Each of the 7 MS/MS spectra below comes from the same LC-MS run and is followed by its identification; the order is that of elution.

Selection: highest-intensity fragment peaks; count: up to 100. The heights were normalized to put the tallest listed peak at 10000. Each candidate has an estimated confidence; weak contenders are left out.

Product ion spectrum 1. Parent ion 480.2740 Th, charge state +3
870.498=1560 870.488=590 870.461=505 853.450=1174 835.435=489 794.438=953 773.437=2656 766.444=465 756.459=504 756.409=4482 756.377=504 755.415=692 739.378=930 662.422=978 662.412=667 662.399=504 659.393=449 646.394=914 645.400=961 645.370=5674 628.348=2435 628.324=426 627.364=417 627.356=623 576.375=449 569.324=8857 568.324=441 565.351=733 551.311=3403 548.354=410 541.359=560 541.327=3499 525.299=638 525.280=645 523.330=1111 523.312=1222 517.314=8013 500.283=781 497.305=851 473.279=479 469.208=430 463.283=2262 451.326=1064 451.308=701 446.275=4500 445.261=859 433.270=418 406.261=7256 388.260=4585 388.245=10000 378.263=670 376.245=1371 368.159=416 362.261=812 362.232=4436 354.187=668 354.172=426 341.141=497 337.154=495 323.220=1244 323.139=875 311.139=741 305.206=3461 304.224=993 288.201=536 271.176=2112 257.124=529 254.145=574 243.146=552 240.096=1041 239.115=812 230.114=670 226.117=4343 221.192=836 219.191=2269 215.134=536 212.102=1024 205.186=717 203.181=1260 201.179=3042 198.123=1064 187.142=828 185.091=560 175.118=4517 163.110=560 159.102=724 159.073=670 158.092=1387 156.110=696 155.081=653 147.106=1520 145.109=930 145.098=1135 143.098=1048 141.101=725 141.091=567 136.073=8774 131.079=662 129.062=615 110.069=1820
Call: (itraq8)-TYPQQAGTIR
Confidence: very high
Intensity explained: 51%
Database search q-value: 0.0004
Fragment ions: 136.073 Y immonium; 158.092 y1-NH3; 175.118 y1; 198.123 int(PQ-CO); 212.102 int(AGT-H2O); 226.117 int(PQ); 230.114 int(AGT); 257.124 int(QQ); 271.176 y2-NH3; 288.201 y2; 378.263 a1; 406.261 b1; 446.275 y4; 500.283 y5-NH3; 517.314 y5; 541.327 a2; 551.311 b2-H2O; 569.324 b2; 627.356 y6-H2O; 628.348 y6-NH3; 645.370 y6; 755.415 y7-H2O; 756.409 y7-NH3; 766.444 a4; 773.437 y7; 794.438 b4; 853.450 y8-NH3; 870.488 y8

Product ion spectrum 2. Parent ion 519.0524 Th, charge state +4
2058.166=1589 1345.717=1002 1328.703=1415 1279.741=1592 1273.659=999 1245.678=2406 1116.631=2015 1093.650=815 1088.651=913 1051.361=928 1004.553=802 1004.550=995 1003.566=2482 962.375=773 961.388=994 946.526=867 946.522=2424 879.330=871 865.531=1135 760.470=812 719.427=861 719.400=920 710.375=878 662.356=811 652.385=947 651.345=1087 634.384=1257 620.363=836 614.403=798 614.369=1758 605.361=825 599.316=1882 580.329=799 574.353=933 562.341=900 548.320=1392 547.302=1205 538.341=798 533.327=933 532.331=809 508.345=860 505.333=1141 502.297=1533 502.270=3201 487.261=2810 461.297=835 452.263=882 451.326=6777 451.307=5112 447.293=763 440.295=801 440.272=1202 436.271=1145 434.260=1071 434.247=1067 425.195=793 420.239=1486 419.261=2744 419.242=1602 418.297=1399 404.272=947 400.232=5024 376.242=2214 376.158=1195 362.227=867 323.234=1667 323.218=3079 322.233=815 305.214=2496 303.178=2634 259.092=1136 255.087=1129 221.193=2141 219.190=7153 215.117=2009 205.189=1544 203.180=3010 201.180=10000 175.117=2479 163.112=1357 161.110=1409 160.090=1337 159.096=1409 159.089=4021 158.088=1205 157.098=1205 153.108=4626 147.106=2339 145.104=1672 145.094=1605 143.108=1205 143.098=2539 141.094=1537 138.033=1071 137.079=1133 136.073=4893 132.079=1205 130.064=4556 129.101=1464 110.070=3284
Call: (itraq8)-RGIEADGIETLYK(itraq8)
Confidence: very high
Intensity explained: 17%
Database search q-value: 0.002
Protein's organism: Arachis hypogaea
Fragment ions: 136.073 Y immonium; 137.079 Y immonium M+1; 305.214 whole tag; 451.326 y1; 502.270 b7++; 614.369 y2; 614.403 b3-NH3; 760.470 b4; 946.526 b6; 1003.566 b7; 1116.631 b8; 1245.678 b9; 1328.703 b10-H2O

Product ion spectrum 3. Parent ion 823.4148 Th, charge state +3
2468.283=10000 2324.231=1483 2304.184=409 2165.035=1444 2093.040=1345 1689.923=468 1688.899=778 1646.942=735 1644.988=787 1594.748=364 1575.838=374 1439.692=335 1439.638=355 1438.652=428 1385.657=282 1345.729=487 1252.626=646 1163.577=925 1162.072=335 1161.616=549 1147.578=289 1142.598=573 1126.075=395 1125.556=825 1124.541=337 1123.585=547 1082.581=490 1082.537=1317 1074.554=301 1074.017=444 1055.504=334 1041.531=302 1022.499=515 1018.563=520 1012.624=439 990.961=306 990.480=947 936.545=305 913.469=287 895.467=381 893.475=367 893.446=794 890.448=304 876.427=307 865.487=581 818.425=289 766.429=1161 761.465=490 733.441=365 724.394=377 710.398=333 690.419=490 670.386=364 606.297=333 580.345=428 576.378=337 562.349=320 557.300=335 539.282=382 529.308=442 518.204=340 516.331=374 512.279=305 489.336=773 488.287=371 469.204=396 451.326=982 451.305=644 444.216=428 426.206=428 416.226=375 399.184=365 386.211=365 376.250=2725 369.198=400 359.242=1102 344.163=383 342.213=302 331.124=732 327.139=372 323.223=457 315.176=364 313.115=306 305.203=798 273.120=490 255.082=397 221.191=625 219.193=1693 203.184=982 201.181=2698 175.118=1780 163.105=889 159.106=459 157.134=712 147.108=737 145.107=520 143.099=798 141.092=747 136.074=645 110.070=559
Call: (itraq8)-AISNALRGEETENYQEAIR
Confidence: very high
Intensity explained: 39%
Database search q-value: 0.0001
Protein's organism: Arachis hypogaea
Fragment ions: 136.074 Y immonium; 175.118 y1; 273.120 int(SNA); 342.213 y3-NH3; 359.242 y3; 376.250 b1; 488.287 y4; 489.336 b2; 576.378 b3; 690.419 b4; 761.465 b5; 876.427 y7-NH3; 893.446 y7; 990.480 y17++; 1012.624 b7-H2O; 1022.499 y8; 1055.504 b16++; 1082.537 b17-NH3++; 1147.578 b18++; 1345.729 b10; 1438.652 y12; 1575.838 b12; 1594.748 y13; 2093.040 y18; 2468.283 precursor

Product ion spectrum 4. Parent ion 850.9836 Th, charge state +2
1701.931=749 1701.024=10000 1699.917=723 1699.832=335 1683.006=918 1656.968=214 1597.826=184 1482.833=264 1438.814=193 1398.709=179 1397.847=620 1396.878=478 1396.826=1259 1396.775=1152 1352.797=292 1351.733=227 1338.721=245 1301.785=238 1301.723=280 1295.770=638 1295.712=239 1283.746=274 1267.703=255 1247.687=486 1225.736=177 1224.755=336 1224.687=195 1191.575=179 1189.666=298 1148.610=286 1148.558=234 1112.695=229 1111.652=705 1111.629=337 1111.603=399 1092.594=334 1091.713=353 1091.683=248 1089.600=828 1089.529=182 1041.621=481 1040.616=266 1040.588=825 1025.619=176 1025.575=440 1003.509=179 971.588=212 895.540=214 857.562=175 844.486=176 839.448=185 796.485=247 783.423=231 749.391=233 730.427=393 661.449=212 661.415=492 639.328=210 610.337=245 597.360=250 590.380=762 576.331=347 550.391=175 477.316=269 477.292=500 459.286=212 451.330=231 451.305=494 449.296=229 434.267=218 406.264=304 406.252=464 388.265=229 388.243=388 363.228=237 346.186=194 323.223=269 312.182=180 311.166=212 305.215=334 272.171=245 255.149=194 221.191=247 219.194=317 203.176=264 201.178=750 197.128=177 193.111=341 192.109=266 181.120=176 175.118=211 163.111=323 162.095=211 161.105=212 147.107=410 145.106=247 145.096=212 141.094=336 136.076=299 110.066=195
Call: (itraq8)-TAIAPVNPTFLPR
Confidence: high
Intensity explained: 14%
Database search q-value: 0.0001
Protein's organism: Arachis hypogaea
Fragment ions: 175.118 y1; 255.149 y2-NH3; 272.171 y2; 305.215 whole tag; 406.264 b1; 449.296 a2; 459.286 b2-H2O; 477.292 b2; 590.380 b3; 661.415 b4; 730.427 y6; 971.588 b7; 1040.588 y9; 1111.629 y10; 1224.687 y11; 1295.770 y12

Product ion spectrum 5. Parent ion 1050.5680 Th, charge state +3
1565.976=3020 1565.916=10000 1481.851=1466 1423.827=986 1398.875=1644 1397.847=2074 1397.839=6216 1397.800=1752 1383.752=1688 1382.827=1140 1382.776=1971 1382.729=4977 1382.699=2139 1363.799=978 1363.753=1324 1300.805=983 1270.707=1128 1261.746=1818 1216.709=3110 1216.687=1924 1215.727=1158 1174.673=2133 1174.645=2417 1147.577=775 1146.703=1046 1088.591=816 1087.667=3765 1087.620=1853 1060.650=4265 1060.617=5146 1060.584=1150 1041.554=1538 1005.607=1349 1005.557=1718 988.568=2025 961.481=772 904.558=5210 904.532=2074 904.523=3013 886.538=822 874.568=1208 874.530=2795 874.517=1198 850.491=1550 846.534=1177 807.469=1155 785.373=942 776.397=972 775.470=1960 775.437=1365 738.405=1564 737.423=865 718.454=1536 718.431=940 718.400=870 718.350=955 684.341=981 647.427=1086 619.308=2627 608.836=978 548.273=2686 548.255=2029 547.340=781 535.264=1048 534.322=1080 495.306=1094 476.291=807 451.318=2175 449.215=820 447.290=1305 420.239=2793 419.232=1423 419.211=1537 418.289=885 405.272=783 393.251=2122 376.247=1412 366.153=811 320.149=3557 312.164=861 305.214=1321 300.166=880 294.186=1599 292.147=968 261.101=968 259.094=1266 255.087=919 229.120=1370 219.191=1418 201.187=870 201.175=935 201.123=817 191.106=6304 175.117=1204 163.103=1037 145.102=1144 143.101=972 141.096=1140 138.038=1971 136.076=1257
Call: (itraq8)-AASLAGVNVEFLEFPPVVTPPGTTK(itraq8)
Confidence: very high
Intensity explained: 18%
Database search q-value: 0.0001
Fragment ions: 305.214 whole tag; 376.247 b1; 447.290 b2; 451.318 y1; 534.322 b3; 718.431 b5; 775.470 b6; 846.534 a7; 874.530 b7; 886.538 y6-H2O; 904.532 y6; 988.568 b8; 1005.607 y7; 1087.620 b9; 1216.687 b10; 1363.753 b11; 1397.839 y11

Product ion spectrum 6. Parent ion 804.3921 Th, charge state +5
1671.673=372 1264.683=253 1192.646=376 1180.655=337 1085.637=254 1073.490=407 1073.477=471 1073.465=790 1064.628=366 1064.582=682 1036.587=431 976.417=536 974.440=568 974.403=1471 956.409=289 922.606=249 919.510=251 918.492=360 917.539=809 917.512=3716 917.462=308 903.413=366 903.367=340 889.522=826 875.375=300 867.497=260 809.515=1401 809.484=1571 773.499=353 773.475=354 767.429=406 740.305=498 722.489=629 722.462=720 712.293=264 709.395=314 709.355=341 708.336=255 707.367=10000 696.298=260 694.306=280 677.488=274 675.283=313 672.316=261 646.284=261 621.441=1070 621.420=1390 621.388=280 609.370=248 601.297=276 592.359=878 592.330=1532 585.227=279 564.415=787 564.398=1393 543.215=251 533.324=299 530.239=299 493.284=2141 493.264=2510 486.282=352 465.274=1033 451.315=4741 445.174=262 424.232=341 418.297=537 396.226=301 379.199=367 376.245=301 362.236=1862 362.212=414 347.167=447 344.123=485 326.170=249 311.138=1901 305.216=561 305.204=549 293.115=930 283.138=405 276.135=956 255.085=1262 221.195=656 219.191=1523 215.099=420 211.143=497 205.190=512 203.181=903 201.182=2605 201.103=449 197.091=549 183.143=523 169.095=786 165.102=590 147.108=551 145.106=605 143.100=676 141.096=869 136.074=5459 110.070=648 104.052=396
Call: (itraq8)-GMVDPLFQAPMDTGTHYAVMSSYEYLSTGLK(itraq8)
Confidence: high
Intensity explained: 44%
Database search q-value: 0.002
Fragment ions: 104.052 M immonium; 110.070 H immonium; 136.074 Y immonium; 211.143 int(PL); 276.135 int(FQ); 293.115 int(YE); 326.170 int(DPL); 362.236 b1; 445.174 int(PMDT); 451.315 y1; 465.274 a2; 564.398 y2; 621.420 y3; 707.367 b4; 722.462 y4; 809.515 y5; 917.512 b6; 922.606 y6; 1036.587 a7; 1064.582 b7; 1085.637 y7; 1192.646 b8

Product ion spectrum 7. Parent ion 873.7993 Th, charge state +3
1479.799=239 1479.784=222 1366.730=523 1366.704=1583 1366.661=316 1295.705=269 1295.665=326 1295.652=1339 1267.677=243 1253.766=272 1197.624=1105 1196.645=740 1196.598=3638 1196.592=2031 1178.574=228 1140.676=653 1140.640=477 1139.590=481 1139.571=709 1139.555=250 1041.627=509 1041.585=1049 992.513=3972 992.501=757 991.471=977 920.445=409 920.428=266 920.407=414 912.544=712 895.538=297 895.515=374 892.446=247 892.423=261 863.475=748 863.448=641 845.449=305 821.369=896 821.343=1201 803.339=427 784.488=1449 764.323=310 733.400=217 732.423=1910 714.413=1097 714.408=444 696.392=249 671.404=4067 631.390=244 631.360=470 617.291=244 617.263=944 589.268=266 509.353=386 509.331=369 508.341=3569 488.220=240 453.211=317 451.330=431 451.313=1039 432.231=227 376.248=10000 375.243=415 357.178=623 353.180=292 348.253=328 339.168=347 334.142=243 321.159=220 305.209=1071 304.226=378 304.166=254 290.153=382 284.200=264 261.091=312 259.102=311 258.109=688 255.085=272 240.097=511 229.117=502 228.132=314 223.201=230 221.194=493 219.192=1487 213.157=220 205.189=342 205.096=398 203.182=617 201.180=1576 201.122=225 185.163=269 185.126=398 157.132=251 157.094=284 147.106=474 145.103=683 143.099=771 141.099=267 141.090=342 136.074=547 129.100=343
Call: (itraq8)-APGTTMEFGVALVEQLYGK(itraq8)
Confidence: very high
Intensity explained: 51%
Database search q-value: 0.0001
Fragment ions: 136.074 Y immonium; 201.122 int(VE-CO); 205.096 int(FG); 228.132 int(GVA); 229.117 int(VE); 240.097 int(EQ-H2O); 258.109 int(EQ); 261.091 int(ME); 304.166 int(FGV); 334.142 int(TTM); 339.168 int(VEQ-H2O); 348.253 a1; 357.178 int(VEQ); 376.248 b1; 451.313 y1; 488.220 int(PGTTM); 508.341 y2; 617.263 int(PGTTME); 631.360 b4; 671.404 y3; 714.408 b5-H2O; 732.423 b5; 784.488 y4; 845.449 b6-H2O; 863.448 b6; 895.515 y5-NH3; 912.544 y5; 992.501 b7; 1041.585 y6; 1139.571 b8; 1140.640 y7; 1178.574 b9-H2O; 1196.592 b9; 1295.665 b10; 1366.704 b11; 1479.784 b12

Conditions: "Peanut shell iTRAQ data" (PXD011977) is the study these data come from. Sample source (organism): Arachis hypogaea. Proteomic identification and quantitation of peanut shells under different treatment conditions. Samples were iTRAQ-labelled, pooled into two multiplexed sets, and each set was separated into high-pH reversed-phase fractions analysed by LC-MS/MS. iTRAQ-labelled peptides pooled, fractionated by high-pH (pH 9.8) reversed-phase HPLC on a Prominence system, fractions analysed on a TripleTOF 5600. Sample details: run type: fraction series; material: shell; extract: high-pH reversed-phase peptide fraction; itraq channels: mixed treatment conditions. The proteins underwent trypsin digestion. Data were collected on TripleTOF 5600.